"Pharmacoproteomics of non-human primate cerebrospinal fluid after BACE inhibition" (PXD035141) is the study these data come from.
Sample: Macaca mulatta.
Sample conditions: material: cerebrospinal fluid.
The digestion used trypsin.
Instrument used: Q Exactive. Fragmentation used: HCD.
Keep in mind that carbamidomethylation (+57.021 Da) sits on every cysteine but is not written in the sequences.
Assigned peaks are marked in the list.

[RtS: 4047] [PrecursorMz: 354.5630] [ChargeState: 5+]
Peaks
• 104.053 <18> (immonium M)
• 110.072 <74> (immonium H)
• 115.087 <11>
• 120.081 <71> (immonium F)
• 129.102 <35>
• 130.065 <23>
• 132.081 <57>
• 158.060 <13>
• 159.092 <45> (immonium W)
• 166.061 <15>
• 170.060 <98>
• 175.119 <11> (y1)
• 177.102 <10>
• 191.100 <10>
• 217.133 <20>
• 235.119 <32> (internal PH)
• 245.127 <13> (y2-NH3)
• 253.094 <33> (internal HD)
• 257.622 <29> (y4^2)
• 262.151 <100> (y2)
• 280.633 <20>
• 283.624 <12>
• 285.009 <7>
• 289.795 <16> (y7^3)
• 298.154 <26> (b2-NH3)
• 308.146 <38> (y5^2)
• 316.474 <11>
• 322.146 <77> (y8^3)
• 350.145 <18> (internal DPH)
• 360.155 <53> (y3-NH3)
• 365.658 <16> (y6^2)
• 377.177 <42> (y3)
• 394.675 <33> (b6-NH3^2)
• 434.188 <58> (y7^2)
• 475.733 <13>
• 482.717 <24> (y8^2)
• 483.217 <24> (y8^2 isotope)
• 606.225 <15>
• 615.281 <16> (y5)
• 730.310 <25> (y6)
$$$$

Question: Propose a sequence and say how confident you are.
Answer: WKMPFDPHDTHDSR
Probability: 0.99